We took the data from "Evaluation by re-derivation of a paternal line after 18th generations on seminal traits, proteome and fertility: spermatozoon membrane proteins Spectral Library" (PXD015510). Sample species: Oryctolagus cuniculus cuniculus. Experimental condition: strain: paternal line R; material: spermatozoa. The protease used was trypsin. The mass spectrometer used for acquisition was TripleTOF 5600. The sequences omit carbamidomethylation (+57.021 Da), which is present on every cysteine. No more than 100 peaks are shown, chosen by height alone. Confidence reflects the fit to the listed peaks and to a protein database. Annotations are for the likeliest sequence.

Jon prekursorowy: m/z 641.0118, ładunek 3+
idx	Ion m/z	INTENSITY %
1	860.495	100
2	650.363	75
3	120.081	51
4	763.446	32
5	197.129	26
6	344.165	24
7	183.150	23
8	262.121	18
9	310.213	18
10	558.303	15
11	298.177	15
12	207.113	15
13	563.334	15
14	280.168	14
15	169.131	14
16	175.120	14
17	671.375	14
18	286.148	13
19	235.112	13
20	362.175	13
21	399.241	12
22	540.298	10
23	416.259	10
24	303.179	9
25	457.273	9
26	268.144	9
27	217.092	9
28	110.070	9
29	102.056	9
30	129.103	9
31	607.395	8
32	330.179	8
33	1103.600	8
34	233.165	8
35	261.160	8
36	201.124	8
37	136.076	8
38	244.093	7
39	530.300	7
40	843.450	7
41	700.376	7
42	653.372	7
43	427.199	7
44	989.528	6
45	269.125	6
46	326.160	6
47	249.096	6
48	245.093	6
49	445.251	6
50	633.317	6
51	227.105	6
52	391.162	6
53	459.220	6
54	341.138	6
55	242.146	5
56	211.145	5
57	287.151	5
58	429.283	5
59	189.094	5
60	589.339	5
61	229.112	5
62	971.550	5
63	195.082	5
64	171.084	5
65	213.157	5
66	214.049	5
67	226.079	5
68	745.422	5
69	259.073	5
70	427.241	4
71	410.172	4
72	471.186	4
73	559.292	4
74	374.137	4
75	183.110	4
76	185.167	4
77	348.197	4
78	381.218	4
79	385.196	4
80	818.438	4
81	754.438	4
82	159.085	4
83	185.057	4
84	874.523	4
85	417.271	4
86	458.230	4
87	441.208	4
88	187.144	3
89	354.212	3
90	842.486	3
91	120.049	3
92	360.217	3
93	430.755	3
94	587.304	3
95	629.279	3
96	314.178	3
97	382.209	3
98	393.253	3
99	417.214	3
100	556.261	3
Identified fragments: {"102.056": "imm(E)", "120.081": "imm(F)", "175.120": "y1", "183.150": "int(PL-CO)", "187.144": "a2", "197.129": "b2-H2O", "201.124": "int(LS)", "211.145": "int(PL)", "233.165": "int(IF-CO)", "244.093": "int(NE)", "261.160": "int(IF)", "262.121": "int(FN)", "286.148": "y2-NH3", "287.151": "y2-NH3 iso1", "298.177": "b3-CH4SO", "303.179": "y2", "310.213": "int(PVI)", "344.165": "b3-H2O", "362.175": "b3", "391.162": "int(FNE)", "399.241": "y3-NH3", "416.259": "y3", "430.755": "y7²⁺", "441.208": "b4-H2O", "459.220": "b4", "530.300": "a5", "558.303": "b5", "563.334": "y4", "650.363": "y5", "653.372": "b6-H2O", "671.375": "b6", "745.422": "y6-H2O", "763.446": "y6", "818.438": "b7", "842.486": "y7-H2O", "860.495": "y7", "971.550": "y8-H2O", "989.528": "y8", "1103.600": "y9"}
Candidate: ITM[+15.9949]PVIFNEPLSFLQR (confident, 99%)
PTMs: oxidation on M3
Mass error: -2.3 ppm
Share of listed intensity explained: 63%
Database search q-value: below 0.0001
Source protein: Oxysterol-binding protein (OSBPL1A, G1SV27)
Organism: Oryctolagus cuniculus